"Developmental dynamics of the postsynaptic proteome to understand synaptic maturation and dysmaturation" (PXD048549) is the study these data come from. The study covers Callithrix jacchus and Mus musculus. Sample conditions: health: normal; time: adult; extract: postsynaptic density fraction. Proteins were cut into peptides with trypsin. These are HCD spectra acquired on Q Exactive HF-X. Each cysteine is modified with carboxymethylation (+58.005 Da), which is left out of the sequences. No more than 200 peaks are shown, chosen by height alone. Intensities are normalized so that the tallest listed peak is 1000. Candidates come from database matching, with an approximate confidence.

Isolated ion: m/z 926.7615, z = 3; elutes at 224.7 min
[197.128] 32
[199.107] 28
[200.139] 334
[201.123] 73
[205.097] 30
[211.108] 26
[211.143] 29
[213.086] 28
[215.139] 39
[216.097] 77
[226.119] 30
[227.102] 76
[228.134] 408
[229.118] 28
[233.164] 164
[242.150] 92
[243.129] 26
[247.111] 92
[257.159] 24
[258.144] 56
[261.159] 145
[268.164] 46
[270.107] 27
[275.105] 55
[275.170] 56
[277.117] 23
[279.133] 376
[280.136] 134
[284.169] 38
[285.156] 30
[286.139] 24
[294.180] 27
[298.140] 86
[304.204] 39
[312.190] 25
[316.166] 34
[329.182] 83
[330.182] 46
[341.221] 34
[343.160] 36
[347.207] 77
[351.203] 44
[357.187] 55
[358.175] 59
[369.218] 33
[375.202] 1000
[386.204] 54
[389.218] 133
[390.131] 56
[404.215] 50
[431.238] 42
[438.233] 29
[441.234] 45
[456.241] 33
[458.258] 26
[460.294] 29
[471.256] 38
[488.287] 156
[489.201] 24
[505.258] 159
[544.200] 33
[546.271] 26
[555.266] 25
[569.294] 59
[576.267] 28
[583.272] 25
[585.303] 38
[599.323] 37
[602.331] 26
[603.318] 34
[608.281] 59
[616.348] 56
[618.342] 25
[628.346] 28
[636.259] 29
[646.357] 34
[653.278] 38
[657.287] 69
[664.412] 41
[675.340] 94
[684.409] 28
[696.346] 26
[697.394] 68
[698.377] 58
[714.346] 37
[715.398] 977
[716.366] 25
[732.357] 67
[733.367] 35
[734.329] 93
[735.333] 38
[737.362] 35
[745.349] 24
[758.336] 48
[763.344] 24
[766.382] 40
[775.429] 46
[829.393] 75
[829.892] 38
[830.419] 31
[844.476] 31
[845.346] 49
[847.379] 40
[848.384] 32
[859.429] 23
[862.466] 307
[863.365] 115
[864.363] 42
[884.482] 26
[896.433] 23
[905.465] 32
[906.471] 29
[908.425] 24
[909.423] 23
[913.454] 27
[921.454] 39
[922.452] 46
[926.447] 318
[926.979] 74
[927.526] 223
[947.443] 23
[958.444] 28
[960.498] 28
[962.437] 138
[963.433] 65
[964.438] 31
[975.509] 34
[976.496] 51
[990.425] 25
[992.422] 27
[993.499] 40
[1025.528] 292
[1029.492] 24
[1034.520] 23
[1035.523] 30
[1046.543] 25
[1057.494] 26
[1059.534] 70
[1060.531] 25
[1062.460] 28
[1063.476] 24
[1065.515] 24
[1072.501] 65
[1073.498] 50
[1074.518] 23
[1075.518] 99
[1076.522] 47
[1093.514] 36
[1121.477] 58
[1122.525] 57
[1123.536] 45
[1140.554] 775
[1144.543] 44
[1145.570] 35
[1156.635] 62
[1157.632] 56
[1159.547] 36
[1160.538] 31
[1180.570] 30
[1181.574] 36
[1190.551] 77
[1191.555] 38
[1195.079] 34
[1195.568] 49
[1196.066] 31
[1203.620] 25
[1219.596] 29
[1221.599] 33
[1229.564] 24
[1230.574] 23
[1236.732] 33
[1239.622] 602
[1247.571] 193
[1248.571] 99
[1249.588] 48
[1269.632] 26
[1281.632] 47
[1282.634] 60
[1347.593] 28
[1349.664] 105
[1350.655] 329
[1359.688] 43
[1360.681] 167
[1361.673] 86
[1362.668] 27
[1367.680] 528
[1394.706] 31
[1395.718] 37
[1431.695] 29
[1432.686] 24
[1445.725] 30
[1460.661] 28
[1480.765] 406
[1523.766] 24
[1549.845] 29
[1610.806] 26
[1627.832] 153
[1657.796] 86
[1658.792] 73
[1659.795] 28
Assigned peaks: 284.17 y2 +HK, 431.24 y3 +F, 546.27 y4 +D, 734.33 y6 +GM, 863.37 y7 +E, 962.44 y8 +V, 1075.52 y9 +L, 1190.55 y10 +N(deam), 1247.57 y11 +G, 1431.70 y13 +AL, 1657.80 y15 +PE, 829.39 y15++, 1195.08 y22++, 275.11 b2 +IC, 390.13 b3 +D, 544.20 b5 +PG, 657.29 b6 +L, 758.34 b7 +T, 992.42 b9 +SF, 1121.48 b10 +E, 1347.59 b12 +PE, 845.35 y7-H2O, 1057.49 y9-H2O, 1229.56 y11-H2O, 958.44 y17-H2O++, 247.11 a2, 964.44 a9, 735.33 y6 isotope, 829.89 y15++ isotope, 864.36 y7 isotope, 963.43 y8 isotope, 1076.52 y9 isotope, 1191.56 y10 isotope, 1230.57 y11-H2O isotope, 1248.57 y11 isotope, 1658.79 y15 isotope, 1659.80 y15 2nd isotope
Sequence: ICDPGLTSFEPEALGN(deam)LVEGMDFHK
Estimated confidence: 90%
Chemical formula: C122H184N28O42S2 | Theoretical neutral mass: 2777.2564 Da | Precursor error: +2.2 ppm | Explained intensity: 14% | Observed mass: 2777.263 Da